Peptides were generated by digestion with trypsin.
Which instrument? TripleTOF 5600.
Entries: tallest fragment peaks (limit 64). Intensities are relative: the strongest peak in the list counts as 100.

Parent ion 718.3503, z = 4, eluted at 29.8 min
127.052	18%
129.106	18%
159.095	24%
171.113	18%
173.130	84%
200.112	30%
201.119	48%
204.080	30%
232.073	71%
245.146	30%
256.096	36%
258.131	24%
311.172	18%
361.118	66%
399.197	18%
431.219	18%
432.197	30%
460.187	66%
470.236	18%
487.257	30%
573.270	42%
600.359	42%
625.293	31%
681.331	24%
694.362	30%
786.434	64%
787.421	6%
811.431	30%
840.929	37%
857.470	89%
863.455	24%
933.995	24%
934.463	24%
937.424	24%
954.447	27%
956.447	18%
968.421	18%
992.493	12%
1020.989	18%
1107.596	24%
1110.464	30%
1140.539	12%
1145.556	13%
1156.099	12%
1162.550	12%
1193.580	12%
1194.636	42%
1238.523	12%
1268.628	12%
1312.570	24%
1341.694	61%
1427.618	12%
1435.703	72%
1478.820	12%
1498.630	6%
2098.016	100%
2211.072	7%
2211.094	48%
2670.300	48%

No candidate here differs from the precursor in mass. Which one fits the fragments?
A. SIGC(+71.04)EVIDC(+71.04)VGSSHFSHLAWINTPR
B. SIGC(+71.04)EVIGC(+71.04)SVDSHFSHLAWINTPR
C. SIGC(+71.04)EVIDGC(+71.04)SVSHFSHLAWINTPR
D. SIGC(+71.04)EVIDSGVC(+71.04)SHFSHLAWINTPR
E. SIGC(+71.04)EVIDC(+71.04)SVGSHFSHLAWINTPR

SIGC(+71.04)EVIGC(+71.04)SVDSHFSHLAWINTPR, candidate B. Count the b and y ions that match: 10 for A, 12 for B, 10 for C, 10 for D and 10 for E.

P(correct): 0.99
What each peak is: W immonium = 159.10; a2+ = 173.13; internal-GC(+71.04)E = 361.12; b4+ = 432.20; internal-GC(+71.04)EV = 460.19; y4-NH3+ = 470.24; y4+ = 487.26; y6+ = 786.43; y14++ = 840.93; y7+ = 857.47; y17++ = 1020.99; y9+ = 1107.60; y10+ = 1194.64; y11+ = 1341.69; parent++ = 1435.70; y18+ = 2098.02; y19+ = 2211.07; y23+ = 2670.30